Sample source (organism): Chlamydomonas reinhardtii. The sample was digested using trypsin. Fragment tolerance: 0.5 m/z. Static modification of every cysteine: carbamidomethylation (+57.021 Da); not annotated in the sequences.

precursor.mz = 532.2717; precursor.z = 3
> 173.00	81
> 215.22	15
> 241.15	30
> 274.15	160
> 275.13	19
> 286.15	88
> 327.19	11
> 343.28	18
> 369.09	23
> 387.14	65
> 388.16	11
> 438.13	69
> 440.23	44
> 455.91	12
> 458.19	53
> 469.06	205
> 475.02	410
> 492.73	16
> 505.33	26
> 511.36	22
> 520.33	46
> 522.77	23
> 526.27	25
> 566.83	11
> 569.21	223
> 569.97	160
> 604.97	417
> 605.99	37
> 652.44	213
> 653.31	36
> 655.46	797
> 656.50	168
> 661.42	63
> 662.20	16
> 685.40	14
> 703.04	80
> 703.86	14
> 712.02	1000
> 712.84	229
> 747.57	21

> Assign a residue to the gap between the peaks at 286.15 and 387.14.
Observed 100.99, residue mass 101.05, matched to threonine (T).

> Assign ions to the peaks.
274.15 (y_2); 569.21 (y_9(2+)); 604.97 (y_10(2+)); 655.46 (y_11(2+)); 712.02 (y_12(2+)); 475.02 (y_12(3+)); 747.57 (y_13(2+)); 173.00 (b_2); 286.15 (b_3); 387.14 (b_4); 458.19 (b_5); 685.40 (b_7); 661.42 (b_12(2+)); 369.09 (b_4-H2O); 652.44 (b_12-H2O(2+)); 526.27 (precursor-H2O(3+)); 388.16 (b_4+i)

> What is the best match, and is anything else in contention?
TALTAARPNYM[+15.9949]DVR - 0.99

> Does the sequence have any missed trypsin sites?
Missed sites: 0.

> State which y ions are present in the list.
y2, y9, y10, y11, y12 and y13.